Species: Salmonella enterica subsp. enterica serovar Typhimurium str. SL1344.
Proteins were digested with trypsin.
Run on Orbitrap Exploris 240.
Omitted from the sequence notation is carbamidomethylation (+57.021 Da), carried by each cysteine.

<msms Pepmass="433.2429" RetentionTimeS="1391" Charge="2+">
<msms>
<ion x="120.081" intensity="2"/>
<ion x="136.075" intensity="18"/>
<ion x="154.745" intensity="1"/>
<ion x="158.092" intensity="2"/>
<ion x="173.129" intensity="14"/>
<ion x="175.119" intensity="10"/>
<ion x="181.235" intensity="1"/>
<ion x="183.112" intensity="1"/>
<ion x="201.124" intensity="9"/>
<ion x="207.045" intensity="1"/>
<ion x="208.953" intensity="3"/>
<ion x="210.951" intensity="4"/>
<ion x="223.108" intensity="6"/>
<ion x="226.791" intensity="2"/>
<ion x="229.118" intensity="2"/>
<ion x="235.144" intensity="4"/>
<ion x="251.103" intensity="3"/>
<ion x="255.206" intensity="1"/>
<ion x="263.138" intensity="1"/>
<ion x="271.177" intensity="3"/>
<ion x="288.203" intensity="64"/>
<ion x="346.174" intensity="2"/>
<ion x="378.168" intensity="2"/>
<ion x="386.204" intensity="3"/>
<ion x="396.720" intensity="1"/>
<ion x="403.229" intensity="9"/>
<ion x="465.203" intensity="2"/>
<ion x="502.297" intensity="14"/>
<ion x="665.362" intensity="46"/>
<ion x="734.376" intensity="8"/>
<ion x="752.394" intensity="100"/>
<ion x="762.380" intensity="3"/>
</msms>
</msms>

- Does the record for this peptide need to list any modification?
  No, none.

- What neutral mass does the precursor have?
  Computed: 864.471 Da. Method: (m/z − 1.00728) × 2.

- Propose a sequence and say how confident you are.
  ISYVDLR
Estimated probability: 99%

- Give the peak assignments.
  136.075: imm(Y)
158.092: y1-NH3
173.129: a2
175.119: y1
183.112: b2-H2O
201.124: b2
223.108: SY-CO internal
229.118: DL internal
235.144: YV-CO internal
251.103: SY internal
263.138: YV internal
271.177: y2-NH3
288.203: y2
346.174: b3-H2O
378.168: YVD internal
386.204: y3-NH3
403.229: y3
502.297: y4
665.362: y5
734.376: y6-H2O
752.394: y6

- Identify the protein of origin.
  Cell division protein FtsQ (ftsQ, Q7CR81, Salmonella typhimurium), residues 241 to 247 (not unique: other genes encoding it, 3).

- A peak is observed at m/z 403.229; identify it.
  Ion: y3. m/z: 403.229. Corresponds to the last 3 residues (DLR), charge 1+.